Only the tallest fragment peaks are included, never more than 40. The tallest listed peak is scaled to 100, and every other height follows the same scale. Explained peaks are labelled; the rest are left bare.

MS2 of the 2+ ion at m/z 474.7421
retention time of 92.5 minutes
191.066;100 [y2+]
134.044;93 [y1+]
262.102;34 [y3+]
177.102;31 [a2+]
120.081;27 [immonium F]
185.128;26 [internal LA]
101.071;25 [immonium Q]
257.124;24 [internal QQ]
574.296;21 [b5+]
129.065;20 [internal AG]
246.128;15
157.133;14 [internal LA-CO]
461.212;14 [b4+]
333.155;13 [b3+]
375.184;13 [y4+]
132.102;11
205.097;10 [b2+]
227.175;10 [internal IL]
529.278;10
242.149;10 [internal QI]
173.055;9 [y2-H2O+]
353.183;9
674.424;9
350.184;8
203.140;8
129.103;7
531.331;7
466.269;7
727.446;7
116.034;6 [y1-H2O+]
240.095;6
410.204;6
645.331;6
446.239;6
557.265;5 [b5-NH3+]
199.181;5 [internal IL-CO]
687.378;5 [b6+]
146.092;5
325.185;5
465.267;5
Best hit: GFQQILAGD, probability 99%
Mods: none; Formula: C42H65N11O14; Monoisotopic mass: 947.4712 Da; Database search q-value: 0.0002; Neutral mass: 947.470 Da; Peptide ends: one end was not made by the enzyme

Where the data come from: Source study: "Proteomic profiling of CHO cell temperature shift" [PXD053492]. The sample was taken from Cricetulus griseus. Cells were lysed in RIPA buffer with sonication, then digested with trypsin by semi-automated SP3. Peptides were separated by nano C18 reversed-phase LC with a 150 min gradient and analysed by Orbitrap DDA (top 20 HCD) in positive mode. The sample: strain: CHO-K1 (monoclonal antibody producing); material: cells; medium: SFM-II; treatment: temperature shift to 31 °C. The digestion used trypsin. MS/MS on Orbitrap Eclipse, fragmentation by HCD.